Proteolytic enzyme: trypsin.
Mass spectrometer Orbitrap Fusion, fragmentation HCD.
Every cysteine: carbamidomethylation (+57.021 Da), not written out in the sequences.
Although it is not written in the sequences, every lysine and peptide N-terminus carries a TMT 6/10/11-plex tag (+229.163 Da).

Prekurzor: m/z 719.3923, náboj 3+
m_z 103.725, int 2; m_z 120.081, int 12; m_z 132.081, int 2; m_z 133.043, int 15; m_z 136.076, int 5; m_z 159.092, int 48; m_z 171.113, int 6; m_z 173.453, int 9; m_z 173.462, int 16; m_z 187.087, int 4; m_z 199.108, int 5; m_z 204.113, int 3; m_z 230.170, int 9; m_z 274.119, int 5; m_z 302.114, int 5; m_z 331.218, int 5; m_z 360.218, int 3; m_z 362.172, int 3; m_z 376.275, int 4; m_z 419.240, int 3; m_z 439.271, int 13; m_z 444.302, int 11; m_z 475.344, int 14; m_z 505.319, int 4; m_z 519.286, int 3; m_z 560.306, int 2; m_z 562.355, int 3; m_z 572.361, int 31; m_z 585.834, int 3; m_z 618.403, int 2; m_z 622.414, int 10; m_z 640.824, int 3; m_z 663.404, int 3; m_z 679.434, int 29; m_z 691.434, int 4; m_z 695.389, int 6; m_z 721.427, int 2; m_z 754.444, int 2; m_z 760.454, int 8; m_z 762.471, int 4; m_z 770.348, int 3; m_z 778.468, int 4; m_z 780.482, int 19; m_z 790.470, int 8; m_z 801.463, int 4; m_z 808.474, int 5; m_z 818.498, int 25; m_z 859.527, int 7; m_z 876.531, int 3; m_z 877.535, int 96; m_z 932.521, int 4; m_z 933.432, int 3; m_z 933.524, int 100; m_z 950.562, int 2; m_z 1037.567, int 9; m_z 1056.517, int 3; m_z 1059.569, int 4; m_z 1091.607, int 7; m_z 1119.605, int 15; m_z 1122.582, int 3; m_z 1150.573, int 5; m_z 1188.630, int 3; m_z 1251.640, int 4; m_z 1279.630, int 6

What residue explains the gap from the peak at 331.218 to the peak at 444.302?
A gap of 113.084 fits leucine or isoleucine (L/I), residue mass 113.084.

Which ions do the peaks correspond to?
[(475.344, "y2"), (622.414, "y3"), (679.434, "y4"), (780.482, "y5"), (877.535, "y6"), (439.271, "y6^2"), (1037.567, "y7"), (519.286, "y7^2"), (331.218, "b1"), (444.302, "b2"), (572.361, "b3"), (818.498, "b5"), (933.524, "b6"), (1119.605, "b7"), (1279.630, "b8"), (762.471, "y5-18"), (859.527, "y6-18"), (1091.607, "a7"), (1251.640, "a8"), (171.113, "internal-PT-28"), (199.108, "internal-PT"), (274.119, "internal-DW-28"), (302.114, "internal-DW"), (362.172, "internal-FVD"), (562.355, "internal-GFK"), (663.404, "internal-TGFK"), (760.454, "internal-PTGFK"), (120.081, "imm. F"), (133.043, "imm. C(cam)"), (159.092, "imm. W"), (230.170, "cleaved tag")]

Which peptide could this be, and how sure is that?
TIQFVDWCPTGFKV
Match probability: 0.99